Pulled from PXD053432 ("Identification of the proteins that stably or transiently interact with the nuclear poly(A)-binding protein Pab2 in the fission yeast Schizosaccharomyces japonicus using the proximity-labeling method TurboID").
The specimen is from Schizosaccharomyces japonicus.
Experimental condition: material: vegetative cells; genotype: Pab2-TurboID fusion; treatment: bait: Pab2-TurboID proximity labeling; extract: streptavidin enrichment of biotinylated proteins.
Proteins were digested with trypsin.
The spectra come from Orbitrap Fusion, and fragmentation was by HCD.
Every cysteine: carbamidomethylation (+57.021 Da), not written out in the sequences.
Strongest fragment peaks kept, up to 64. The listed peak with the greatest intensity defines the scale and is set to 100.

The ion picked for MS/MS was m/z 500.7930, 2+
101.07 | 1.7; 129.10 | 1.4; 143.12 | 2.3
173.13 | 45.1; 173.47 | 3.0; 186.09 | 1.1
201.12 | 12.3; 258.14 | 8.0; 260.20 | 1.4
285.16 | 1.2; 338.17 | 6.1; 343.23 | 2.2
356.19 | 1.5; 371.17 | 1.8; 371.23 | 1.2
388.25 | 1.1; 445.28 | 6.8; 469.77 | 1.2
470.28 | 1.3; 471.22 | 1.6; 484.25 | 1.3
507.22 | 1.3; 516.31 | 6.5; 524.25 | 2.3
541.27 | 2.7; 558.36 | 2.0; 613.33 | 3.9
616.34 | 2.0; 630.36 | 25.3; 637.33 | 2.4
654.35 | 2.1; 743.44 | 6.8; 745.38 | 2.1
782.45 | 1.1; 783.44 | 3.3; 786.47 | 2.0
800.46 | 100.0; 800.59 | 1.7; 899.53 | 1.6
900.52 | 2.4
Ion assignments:
260.20	y2 +LK
388.25	y3 +Q
445.28	y4 +G
516.31	y5 +A
630.36	y6 +N
743.44	y7 +I
800.46	y8 +G
899.53	y9 +V
201.12	b2 +TV
258.14	b3 +G
371.23	b4 +I
613.33	b7 +NAG
129.10	y1-H2O
783.44	y8-NH3
173.13	a2
343.23	a4
186.09	internal NA
285.16	internal GIN
356.19	internal GINA
371.17	internal NAGQ
101.07	immonium Q
Best match: TVGINAGQLK
Match probability: 99%
Alternatives: none
PTMs: none
Molecular formula: C43H77N13O14
Precursor error: +0.2 ppm
Explained intensity: 85%
Bonds covered: 8 of 9
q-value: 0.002
Termini: one end was not made by the enzyme